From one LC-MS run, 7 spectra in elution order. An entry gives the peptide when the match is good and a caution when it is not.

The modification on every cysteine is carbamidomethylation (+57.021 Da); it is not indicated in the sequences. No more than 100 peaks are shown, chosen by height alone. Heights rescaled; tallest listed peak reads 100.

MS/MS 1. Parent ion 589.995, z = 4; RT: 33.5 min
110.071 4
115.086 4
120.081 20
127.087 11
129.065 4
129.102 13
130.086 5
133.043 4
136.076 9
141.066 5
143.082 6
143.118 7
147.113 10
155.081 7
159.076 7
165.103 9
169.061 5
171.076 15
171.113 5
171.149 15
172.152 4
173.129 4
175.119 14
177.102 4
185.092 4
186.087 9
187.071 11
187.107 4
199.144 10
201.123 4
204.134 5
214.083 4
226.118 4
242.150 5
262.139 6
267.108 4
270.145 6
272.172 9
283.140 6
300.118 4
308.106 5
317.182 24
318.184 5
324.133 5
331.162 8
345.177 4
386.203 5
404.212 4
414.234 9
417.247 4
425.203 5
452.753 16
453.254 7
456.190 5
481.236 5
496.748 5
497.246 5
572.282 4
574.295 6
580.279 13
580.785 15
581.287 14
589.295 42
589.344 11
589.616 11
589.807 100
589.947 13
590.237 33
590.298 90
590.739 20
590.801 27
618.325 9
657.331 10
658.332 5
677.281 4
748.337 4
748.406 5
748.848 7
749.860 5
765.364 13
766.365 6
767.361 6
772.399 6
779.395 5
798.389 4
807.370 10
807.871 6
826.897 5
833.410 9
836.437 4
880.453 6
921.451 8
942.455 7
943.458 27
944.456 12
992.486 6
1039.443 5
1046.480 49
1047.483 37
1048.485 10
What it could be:
1) QLGSNAKEDN[Deamidated]CGVCAGDGSTCR, probability 20%
2) QLGSN[Deamidated]AKEDNCGVCAGDGSTCR, probability 10%
Assigned peaks (first sequence):
* 175.119 = y1 +R
* 242.150 = b2 +QL
* 386.203 = b4 +GS
* 133.043 = imm(C(cam))

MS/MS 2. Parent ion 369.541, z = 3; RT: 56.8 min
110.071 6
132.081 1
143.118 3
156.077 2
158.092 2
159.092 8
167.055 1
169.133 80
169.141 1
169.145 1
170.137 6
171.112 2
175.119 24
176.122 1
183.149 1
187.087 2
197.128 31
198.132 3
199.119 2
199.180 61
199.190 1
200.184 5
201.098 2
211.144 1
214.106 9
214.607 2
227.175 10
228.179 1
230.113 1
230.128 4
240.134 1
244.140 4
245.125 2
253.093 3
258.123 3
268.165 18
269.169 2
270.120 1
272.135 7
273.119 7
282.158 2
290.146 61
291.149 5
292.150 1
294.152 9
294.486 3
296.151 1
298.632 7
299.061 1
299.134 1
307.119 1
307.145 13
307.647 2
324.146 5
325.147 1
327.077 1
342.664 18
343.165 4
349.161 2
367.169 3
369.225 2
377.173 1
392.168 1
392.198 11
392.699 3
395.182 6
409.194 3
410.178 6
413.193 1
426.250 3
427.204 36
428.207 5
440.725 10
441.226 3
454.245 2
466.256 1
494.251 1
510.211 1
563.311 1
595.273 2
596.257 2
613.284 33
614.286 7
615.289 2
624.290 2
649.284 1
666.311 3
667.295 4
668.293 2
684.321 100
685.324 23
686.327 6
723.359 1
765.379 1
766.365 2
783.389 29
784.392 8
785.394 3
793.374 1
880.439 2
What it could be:
1) ILPVAWHN[Deamidated]R, probability 90%
Assigned peaks:
* 175.119 = y1 +R
* 290.146 = y2 +N[Deamidated]
* 427.204 = y3 +H
* 214.106 = y3++
* 613.284 = y4 +W
* 307.145 = y4++
* 684.321 = y5 +A
* 342.664 = y5++
* 783.389 = y6 +V
* 392.198 = y6++
* 880.439 = y7 +P
* 440.725 = y7++
* 294.152 = y7+++
* 227.175 = b2 +IL
* 158.092 = y1-NH3
* 272.135 = y2-H2O
* 273.119 = y2-NH3
* 409.194 = y3-H2O
* 410.178 = y3-NH3
* 595.273 = y4-H2O
* 596.257 = y4-NH3
* 298.632 = y4-NH3++
* 667.295 = y5-NH3
* 766.365 = y6-NH3
* 199.180 = a2
* 143.118 = int. VA-CO
* 169.133 = int. PV-CO
* 171.112 = int. VA
* 183.149 = int. LP-CO
* 197.128 = int. PV
* 211.144 = int. LP
* 230.128 = int. AW-CO
* 253.093 = int. HN[Deamidated]
* 258.123 = int. AW
* 268.165 = int. PVA
* 296.151 = int. WH-CO
* 324.146 = int. WH
* 395.182 = int. AWH
* 454.245 = int. PVAW
* 494.251 = int. VAWH
* 510.211 = int. AWHN[Deamidated]
* 110.071 = imm(H)
* 159.092 = imm(W)
* 170.137 = int. PV-CO 13C
* 176.122 = y1 13C
* 198.132 = int. PV 13C
* 200.184 = a2 13C
* 214.607 = y3++ 13C
* 228.179 = b2 13C
* 269.169 = int. PVA 13C
* 291.149 = y2 13C
* 292.150 = y2 13C2
* 294.486 = y7+++ 13C
* 299.134 = y4-NH3++ 13C
* 307.647 = y4++ 13C
* 325.147 = int. WH 13C
* 343.165 = y5++ 13C
* 392.699 = y6++ 13C
* 428.207 = y3 13C
* 441.226 = y7++ 13C
* 614.286 = y4 13C
* 615.289 = y4 13C2
* 668.293 = y5-NH3 13C
* 685.324 = y5 13C
* 686.327 = y5 13C2
* 784.392 = y6 13C
* 785.394 = y6 13C2

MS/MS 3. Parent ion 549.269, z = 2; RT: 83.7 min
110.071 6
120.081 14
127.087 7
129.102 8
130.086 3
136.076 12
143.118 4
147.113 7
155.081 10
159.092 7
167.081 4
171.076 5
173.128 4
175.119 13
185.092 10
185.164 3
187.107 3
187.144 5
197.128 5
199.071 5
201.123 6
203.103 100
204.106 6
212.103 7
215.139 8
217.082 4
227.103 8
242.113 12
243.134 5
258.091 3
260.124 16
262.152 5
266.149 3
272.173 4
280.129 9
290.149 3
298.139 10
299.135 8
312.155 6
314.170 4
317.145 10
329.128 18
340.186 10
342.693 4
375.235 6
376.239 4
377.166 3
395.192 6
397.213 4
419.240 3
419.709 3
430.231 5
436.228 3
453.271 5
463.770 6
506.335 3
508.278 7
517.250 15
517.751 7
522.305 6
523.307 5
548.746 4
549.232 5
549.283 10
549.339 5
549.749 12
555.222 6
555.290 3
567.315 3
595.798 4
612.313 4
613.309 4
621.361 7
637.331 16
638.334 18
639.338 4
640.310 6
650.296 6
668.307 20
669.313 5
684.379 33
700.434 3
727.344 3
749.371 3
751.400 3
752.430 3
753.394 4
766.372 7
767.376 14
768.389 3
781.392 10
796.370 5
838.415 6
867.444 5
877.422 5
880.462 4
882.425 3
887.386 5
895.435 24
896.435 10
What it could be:
1) CPAPELLGGPS, probability 99%
Assigned peaks:
* 203.103 = y2 +PS
* 260.124 = y3 +G
* 317.145 = y4 +G
* 430.231 = y5 +L
* 258.091 = b2 +CP
* 329.128 = b3 +A
* 555.222 = b5 +PE
* 668.307 = b6 +L
* 781.392 = b7 +L
* 838.415 = b8 +G
* 895.435 = b9 +G
* 185.092 = y2-H2O
* 242.113 = y3-H2O
* 299.135 = y4-H2O
* 751.400 = y8-H2O
* 650.296 = b6-H2O
* 877.422 = b9-H2O
* 640.310 = a6
* 753.394 = a7
* 867.444 = a9
* 212.103 = int. GGP
* 266.149 = int. PAP
* 280.129 = int. APE-H2O
* 298.139 = int. APE
* 340.186 = int. PEL
* 395.192 = int. PAPE
* 453.271 = int. PELL
* 508.278 = int. PAPEL
* 567.315 = int. PELLGG
* 621.361 = int. PAPELL
* 204.106 = y2 13C
* 669.313 = b6 13C
* 896.435 = b9 13C

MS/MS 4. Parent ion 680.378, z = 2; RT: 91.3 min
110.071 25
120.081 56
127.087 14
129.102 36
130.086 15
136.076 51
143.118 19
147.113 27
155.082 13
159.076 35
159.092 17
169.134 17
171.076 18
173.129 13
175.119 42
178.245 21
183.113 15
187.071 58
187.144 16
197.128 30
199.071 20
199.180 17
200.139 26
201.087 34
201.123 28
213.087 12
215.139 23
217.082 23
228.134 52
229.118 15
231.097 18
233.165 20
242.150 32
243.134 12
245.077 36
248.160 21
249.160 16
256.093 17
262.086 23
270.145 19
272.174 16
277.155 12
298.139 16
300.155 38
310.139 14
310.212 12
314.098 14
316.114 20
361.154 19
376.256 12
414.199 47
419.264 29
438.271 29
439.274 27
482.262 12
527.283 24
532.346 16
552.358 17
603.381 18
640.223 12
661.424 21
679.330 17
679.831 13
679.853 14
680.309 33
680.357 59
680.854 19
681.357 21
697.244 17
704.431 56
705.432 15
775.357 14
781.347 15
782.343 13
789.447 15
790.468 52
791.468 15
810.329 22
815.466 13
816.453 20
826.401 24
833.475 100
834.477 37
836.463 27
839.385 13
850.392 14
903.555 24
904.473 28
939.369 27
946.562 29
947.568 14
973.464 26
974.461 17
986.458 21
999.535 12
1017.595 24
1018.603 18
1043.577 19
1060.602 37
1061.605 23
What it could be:
1) DALNIETAIK[Carbamyl]TK, probability 90%
Assigned peaks:
* 147.113 = y1 +K
* 248.160 = y2 +T
* 419.264 = y3 +K[Carbamyl]
* 532.346 = y4 +I
* 603.381 = y5 +A
* 704.431 = y6 +T
* 833.475 = y7 +E
* 946.562 = y8 +I
* 1060.602 = y9 +N
* 187.071 = b2 +DA
* 300.155 = b3 +L
* 414.199 = b4 +N
* 527.283 = b5 +I
* 129.102 = y1-H2O
* 130.086 = y1-NH3
* 815.466 = y7-H2O
* 816.453 = y7-NH3
* 1043.577 = y9-NH3
* 159.076 = a2
* 705.432 = y6 13C
* 834.477 = y7 13C
* 947.568 = y8 13C
* 1061.605 = y9 13C

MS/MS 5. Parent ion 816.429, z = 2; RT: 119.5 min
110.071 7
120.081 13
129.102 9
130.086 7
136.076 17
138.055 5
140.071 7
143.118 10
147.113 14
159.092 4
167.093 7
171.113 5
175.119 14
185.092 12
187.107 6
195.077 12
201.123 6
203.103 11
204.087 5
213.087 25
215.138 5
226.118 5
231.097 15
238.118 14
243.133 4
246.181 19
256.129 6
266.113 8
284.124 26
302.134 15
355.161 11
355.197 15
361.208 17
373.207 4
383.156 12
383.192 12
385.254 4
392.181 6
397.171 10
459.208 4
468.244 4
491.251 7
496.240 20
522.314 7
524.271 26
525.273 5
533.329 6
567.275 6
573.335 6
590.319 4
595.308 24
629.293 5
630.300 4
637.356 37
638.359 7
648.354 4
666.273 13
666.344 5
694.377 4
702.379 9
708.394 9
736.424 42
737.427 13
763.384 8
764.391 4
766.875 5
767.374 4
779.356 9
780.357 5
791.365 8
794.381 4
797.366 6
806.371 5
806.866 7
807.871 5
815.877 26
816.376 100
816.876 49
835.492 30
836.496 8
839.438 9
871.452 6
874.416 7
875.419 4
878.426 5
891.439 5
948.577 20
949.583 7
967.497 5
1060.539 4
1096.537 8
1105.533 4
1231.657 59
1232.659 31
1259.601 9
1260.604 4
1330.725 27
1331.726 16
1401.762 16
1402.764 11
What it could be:
1) ETAVD[Dehydrated]GELVVLYDVK, probability 55%
2) ETAVDGE[Dehydrated]LVVLYDVK, probability 30%
The fragments leave the site open.
Assigned peaks (first sequence):
* 147.113 = y1 +K
* 246.181 = y2 +V
* 361.208 = y3 +D
* 524.271 = y4 +Y
* 637.356 = y5 +L
* 736.424 = y6 +V
* 835.492 = y7 +V
* 948.577 = y8 +L
* 1231.657 = y11 +D[Dehydrated]GE
* 1330.725 = y12 +V
* 1401.762 = y13 +A
* 231.097 = b2 +ET
* 302.134 = b3 +A
* 797.366 = b8
* 129.102 = y1-H2O
* 130.086 = y1-NH3
* 213.087 = b2-H2O
* 284.124 = b3-H2O
* 383.192 = b4-H2O
* 666.273 = b7-H2O
* 779.356 = b8-H2O
* 878.426 = b9-H2O
* 203.103 = a2
* 143.118 = int. AV-CO
* 171.113 = int. AV
* 215.138 = int. EL-CO
* 243.133 = int. EL
* 383.156 = int. VD[Dehydrated]GE
* 392.181 = int. LYD
* 397.171 = int. D[Dehydrated]GEL
* 491.251 = int. VLYD
* 136.076 = imm(Y)
* 525.273 = y4 13C
* 638.359 = y5 13C
* 737.427 = y6 13C
* 780.357 = b8-H2O 13C
* 836.496 = y7 13C
* 949.583 = y8 13C
* 1232.659 = y11 13C
* 1331.726 = y12 13C
* 1402.764 = y13 13C

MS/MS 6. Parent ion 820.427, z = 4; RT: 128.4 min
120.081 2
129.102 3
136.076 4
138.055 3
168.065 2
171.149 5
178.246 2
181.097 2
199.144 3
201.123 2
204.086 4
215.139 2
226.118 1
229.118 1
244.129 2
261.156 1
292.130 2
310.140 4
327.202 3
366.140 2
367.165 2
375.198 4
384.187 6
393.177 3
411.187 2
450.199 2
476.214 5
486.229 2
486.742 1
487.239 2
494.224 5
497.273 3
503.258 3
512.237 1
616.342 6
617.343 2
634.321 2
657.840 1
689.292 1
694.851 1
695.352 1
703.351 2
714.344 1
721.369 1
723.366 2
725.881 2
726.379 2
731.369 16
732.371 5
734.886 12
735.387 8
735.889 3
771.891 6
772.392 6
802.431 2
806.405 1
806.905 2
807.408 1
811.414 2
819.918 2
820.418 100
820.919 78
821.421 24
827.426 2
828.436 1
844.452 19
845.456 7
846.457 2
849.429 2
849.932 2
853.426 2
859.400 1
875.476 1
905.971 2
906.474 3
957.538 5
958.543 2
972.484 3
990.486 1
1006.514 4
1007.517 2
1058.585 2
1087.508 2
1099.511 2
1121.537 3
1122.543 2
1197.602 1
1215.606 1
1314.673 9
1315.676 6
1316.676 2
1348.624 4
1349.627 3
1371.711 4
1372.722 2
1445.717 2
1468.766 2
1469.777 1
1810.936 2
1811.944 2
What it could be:
1) VVQCSDLGLDKVPK[Carbamyl]DLPPDTTLLDLQNNK, probability 90%
Assigned peaks:
* 261.156 = y2 +NK
* 375.198 = y3 +N
* 503.258 = y4 +Q
* 616.342 = y5 +L
* 731.369 = y6 +D
* 844.452 = y7 +L
* 957.538 = y8 +L
* 1058.585 = y9 +T
* 1371.711 = y12 +PDT
* 1468.766 = y13 +P
* 734.886 = y13++
* 199.144 = b2 +VV
* 327.202 = b3 +Q
* 689.292 = b6 +CSD
* 859.400 = b8 +LG
* 972.484 = b9 +L
* 1087.508 = b10 +D
* 1215.606 = b11 +K
* 1314.673 = b12 +V
* 657.840 = b12++
* 849.429 = b15++ +PK[Carbamyl]D
* 1810.936 = b16 +L
* 905.971 = b16++
* 129.102 = y1-H2O
* 244.129 = y2-NH3
* 486.229 = y4-NH3
* 714.344 = y6-NH3
* 827.426 = y7-NH3
* 725.881 = y13-H2O++
* 726.379 = y13-NH3++
* 1197.602 = b11-H2O
* 171.149 = a2
* 201.123 = int. DL-CO
* 215.139 = int. TL
* 229.118 = int. DL
* 310.140 = int. PPD
* 384.187 = int. PK[Carbamyl]D
* 411.187 = int. PPDT
* 497.273 = int. PK[Carbamyl]DL
* 512.237 = int. PPDTT
* 617.343 = y5 13C
* 732.371 = y6 13C
* 735.387 = y13++ 13C
* 735.889 = y13++ 13C2
* 828.436 = y7-NH3 13C
* 845.456 = y7 13C
* 846.457 = y7 13C2
* 849.932 = b15++ 13C
* 906.474 = b16++ 13C
* 958.543 = y8 13C
* 1315.676 = b12 13C
* 1316.676 = b12 13C2
* 1372.722 = y12 13C
* 1469.777 = y13 13C
* 1811.944 = b16 13C

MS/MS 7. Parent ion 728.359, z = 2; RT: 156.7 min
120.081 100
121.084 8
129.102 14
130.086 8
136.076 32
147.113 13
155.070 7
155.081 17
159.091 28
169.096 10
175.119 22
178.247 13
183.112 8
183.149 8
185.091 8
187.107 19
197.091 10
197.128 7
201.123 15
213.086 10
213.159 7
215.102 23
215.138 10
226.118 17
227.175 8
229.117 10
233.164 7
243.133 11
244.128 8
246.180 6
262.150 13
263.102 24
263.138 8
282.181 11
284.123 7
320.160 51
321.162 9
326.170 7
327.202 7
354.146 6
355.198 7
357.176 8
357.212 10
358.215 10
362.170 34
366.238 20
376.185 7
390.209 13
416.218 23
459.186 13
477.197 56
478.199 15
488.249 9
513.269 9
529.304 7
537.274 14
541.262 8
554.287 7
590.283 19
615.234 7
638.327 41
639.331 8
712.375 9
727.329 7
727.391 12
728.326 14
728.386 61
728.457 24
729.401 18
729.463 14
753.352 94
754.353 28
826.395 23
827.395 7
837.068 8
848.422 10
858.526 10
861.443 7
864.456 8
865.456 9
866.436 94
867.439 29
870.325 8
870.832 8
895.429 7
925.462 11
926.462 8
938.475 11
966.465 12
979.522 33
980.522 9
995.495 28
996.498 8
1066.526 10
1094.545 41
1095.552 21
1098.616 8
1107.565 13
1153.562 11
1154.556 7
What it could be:
1) [Formyl]-SVFDLIDTFQSR, probability 85%
Assigned peaks:
* 175.119 = y1 +R
* 262.150 = y2 +S
* 390.209 = y3 +Q
* 537.274 = y4 +F
* 638.327 = y5 +T
* 753.352 = y6 +D
* 866.436 = y7 +I
* 979.522 = y8 +L
* 1094.545 = y9 +D
* 215.102 = b2 +[Formyl]-SV
* 362.170 = b3 +F
* 477.197 = b4 +D
* 590.283 = b5 +L
* 848.422 = y7-H2O
* 197.091 = b2-H2O
* 459.186 = b4-H2O
* 187.107 = a2
* 201.123 = int. DL-CO
* 227.175 = int. LI
* 229.117 = int. DL
* 263.102 = int. FD
* 376.185 = int. FDL
* 120.081 = imm(F)
* 121.084 = imm(F) 13C
* 478.199 = b4 13C
* 639.331 = y5 13C
* 754.353 = y6 13C
* 867.439 = y7 13C
* 980.522 = y8 13C
* 1095.552 = y9 13C

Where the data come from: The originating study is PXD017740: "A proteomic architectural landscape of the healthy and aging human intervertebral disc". Derived from Homo sapiens. Spatial proteomics of human lumbar intervertebral discs from a young and an aged cadaver, sampling 11 locations (outer and inner annulus fibrosus, nucleus pulposus and transition zone) across three disc levels to build a reference proteome and describe age-related changes. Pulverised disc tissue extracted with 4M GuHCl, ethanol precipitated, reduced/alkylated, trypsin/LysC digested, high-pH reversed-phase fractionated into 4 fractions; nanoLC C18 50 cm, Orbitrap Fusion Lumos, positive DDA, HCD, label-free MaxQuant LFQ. Sample details: material: intervertebral disc; extract: 4M guanidine hydrochloride extract, tryptic peptides; fraction: high pH reversed-phase fraction 2. The proteins had been digested by trypsin. The peptide ions were fragmented by HCD; the mass spectrometer was Orbitrap Fusion Lumos.